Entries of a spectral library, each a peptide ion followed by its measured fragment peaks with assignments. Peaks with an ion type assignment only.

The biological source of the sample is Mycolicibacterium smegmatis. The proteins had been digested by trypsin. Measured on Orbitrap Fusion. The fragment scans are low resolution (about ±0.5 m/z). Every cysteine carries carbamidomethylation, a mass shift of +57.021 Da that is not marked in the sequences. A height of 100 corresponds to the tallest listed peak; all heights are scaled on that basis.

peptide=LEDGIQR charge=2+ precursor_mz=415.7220
moz:473.37 height:100 ann:y4
moz:588.29 height:78 ann:y5
moz:215.17 height:58 ann:a2
moz:175.13 height:34 ann:y1
moz:717.37 height:34 ann:y6
moz:286.16 height:28 ann:y2-NH3
moz:243.12 height:20 ann:b2
moz:589.36 height:18 ann:y5 M+1
moz:474.25 height:15 ann:y4 M+1
moz:718.32 height:12 ann:y6 M+1
moz:303.17 height:11 ann:y2
moz:157.11 height:9 ann:y1-H2O
moz:456.24 height:7 ann:y4-NH3
moz:571.33 height:6 ann:y5-NH3
moz:570.40 height:3 ann:y5-H2O
moz:638.27 height:3 ann:b6-H2O
Match probability: 98%

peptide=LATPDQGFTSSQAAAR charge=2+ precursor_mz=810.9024
moz:995.61 height:100 ann:y10
moz:791.47 height:99 ann:y8
moz:185.16 height:58 ann:b2
moz:668.42 height:57 ann:y13 2+
moz:1335.69 height:52 ann:y13
moz:1123.54 height:49 ann:y11
moz:690.33 height:44 ann:y7
moz:938.51 height:30 ann:y9
moz:1238.65 height:28 ann:y12
moz:157.03 height:28 ann:a2 or y1-H2O
moz:709.87 height:25 ann:y14-H2O 2+
moz:175.05 height:24 ann:y1
moz:603.40 height:22 ann:y6
moz:718.80 height:21 ann:y14 2+
moz:792.47 height:17 ann:y8 M+1
moz:286.18 height:17 ann:b3
moz:996.53 height:17 ann:y10 M+1
moz:1124.62 height:15 ann:y11 M+1
moz:246.25 height:14 ann:y2
moz:388.21 height:13 ann:y4
moz:659.51 height:12 ann:y13-H2O 2+
moz:516.27 height:12 ann:y5
moz:371.14 height:12 ann:y4-NH3
moz:1239.74 height:11 ann:y12 M+1
moz:939.53 height:11 ann:y9 M+1
moz:1106.62 height:11 ann:y11-NH3
moz:801.91 height:10 ann:precursor-H2O 2+
moz:1336.60 height:9 ann:y13 M+1
moz:317.21 height:8 ann:y3
moz:562.24 height:7 ann:y11 2+
moz:499.40 height:6 ann:y5-NH3
moz:604.29 height:6 ann:y6 M+1
Match probability: 99%

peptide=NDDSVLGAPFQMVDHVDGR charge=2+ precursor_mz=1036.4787
moz:1300.62 height:100 ann:y11
moz:583.27 height:69 ann:y5
moz:432.14 height:69 ann:b4
moz:232.19 height:50 ann:y2
moz:650.91 height:43 ann:y11 2+
moz:175.09 height:41 ann:y1
moz:698.39 height:39 ann:y6
moz:345.16 height:38 ann:b3
moz:414.07 height:38 ann:b4-H2O
moz:213.11 height:34 ann:b2-NH3
moz:230.05 height:32 ann:b2
moz:531.16 height:32 ann:b5
moz:1301.59 height:31 ann:y11 M+1
moz:347.04 height:29 ann:y3
moz:616.36 height:24 ann:a6
moz:584.15 height:22 ann:y5 M+1
moz:428.16 height:19 ann:y4-H2O
moz:1283.59 height:19 ann:y11-NH3
moz:928.45 height:18 ann:y8
moz:433.30 height:17 ann:b4 M+1
Match probability: 99%